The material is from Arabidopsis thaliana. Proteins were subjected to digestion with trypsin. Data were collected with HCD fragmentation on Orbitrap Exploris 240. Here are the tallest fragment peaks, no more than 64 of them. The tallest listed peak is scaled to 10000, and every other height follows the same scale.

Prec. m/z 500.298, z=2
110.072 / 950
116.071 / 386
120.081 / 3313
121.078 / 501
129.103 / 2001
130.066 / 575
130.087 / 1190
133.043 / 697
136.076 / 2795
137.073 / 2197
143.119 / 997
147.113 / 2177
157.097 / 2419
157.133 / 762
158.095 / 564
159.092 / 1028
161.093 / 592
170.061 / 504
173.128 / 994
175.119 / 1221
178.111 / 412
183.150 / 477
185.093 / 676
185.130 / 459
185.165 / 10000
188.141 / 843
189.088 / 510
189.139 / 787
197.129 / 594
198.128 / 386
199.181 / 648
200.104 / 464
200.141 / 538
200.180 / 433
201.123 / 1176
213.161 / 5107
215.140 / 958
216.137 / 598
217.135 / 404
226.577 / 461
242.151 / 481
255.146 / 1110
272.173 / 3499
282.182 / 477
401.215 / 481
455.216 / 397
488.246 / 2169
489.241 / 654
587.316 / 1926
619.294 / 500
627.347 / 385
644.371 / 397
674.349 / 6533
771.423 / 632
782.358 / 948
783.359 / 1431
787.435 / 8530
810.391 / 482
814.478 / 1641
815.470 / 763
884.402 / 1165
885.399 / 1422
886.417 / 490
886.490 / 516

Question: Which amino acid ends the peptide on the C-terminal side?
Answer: The residue is arginine (R).

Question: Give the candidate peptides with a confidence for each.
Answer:
* LVISVSEPR (99%)

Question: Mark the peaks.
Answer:
ion	m/z
y1	175.119
y2	272.173
y3	401.215
y4	488.246
y5	587.316
y6	674.349
y7	787.435
b2	213.161
y1-NH3	158.095
y2-NH3	255.146
a2	185.165
internal-IS-CO	173.128
internal-IS	201.123

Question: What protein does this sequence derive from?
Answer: Nicalin (At3g44330, A0A654FDL4), residues 189 to 197; number of other genes with the same peptide: 3.